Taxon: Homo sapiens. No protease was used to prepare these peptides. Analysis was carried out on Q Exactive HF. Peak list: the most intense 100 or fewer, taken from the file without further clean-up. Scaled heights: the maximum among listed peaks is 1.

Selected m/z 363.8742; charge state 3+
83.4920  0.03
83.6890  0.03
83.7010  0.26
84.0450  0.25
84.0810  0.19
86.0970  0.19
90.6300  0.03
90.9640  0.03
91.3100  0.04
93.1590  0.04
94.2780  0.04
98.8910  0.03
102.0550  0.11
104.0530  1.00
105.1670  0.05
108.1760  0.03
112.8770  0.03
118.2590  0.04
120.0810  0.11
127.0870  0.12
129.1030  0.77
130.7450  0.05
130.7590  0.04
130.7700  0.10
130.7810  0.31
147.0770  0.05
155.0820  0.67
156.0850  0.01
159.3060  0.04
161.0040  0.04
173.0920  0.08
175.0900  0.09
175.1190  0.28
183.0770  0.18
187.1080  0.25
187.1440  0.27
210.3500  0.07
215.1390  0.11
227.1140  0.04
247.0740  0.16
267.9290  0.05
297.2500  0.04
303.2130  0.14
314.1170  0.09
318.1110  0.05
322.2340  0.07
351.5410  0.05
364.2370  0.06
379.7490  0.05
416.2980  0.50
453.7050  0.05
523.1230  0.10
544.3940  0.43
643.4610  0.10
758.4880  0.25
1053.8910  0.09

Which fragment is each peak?
84.0450: imm E-H2O; 84.0810: imm K-NH3; 86.0970: imm L/I; 102.0550: a1; 104.0530: imm M; 173.0920: a2; 175.1190: y1; 183.0770: b2-H2O; 247.0740: int(MD); 303.2130: y2; 314.1170: b3-H2O; 318.1110: int(AMD); 322.2340: y5++; 379.7490: y6++; 416.2980: y3; 544.3940: y4; 643.4610: y5; 758.4880: y6

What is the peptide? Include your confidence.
{"EAMDVKLKR": "99%"}

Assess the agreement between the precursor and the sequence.
The deviation from the calculated m/z of 363.8743 is -0.4 ppm.

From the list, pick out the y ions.
y1, y2, y3, y4, y5 and y6.